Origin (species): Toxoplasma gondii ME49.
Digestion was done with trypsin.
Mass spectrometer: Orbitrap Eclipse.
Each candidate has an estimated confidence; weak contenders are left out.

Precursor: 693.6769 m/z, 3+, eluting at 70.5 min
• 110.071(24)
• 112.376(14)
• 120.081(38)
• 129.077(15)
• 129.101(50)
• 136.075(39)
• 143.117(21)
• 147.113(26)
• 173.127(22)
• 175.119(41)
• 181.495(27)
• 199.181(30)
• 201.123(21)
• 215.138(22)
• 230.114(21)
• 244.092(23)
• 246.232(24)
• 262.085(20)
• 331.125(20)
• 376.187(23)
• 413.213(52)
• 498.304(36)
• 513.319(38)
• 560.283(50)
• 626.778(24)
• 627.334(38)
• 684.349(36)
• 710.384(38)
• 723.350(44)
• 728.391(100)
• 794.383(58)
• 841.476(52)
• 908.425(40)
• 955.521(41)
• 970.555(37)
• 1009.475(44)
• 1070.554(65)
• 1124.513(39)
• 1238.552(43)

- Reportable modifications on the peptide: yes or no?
  No, there is none to report.

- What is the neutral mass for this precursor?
  2078.009 Da, obtained as 3 × (m/z − 1.00728).

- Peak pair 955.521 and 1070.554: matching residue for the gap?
  The gap amounts to 115.033; the matching residue is aspartate (D) at residue mass 115.027.

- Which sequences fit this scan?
  DRLIETLNDTNAYFHEK
Confidence in the match: 99%

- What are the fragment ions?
  - b_6, 728.391
- b_9, 1070.554
- y_6, 794.383
- y_3, 413.213
- b_7, 841.476
- y_1-H2O, 129.101
- y_4, 560.283
- y_5, 723.350
- y_8, 1009.475
- y_10, 1238.552
- b_8, 955.521
- y_7, 908.425
- y_9, 1124.513
- Y immonium, 136.075
- F immonium, 120.081
- b_6-H2O, 710.384
- b_4, 498.304
- y_1, 147.113
- H immonium, 110.071
- int. TL, 215.138
- int. NDT, 331.125